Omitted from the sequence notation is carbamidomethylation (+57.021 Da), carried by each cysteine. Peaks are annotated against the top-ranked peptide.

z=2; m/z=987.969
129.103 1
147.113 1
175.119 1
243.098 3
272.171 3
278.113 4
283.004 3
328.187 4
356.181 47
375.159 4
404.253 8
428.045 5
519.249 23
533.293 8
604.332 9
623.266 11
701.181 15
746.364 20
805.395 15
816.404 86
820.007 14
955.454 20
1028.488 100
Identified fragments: 147.113 -> y1, 404.253 -> y4, 533.293 -> y5, 604.332 -> y6, 816.404 -> y8, 1028.488 -> y10, 243.098 -> b2, 356.181 -> b3, 519.249 -> b4, 746.364 -> b6, 129.103 -> y1-H2O, 328.187 -> a3, 278.113 -> internal YN
Best hit: (fo)-DVLYNLSNPDPDAEASVK
Estimated confidence: 90%
Modified residues: formylation on the N-terminus; Molecular formula: C85H131N21O33; Monoisotopic mass: 1973.9218 Da; Intensity explained: 78%; Cleavages seen: 10 of 17; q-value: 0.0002; Protein match: Uncharacterized protein (CHLRE_13g581600v5, A8HTX7); Species: Chlamydomonas reinhardtii; Residues whose order the peaks leave open: D1-V2, N5-L6, S7-N8, P9-D10, P11-D12, A15-V17

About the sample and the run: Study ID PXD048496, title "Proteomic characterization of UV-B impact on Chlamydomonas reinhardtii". The sample analysed here came from Chlamydomonas reinhardtii. The sample: material: cells, membrane-enriched pellet; treatment: control (UV-B blocked); time: 16 h; medium: High Salt Medium. Digestion protease: trypsin. Which instrument? Q Exactive HF.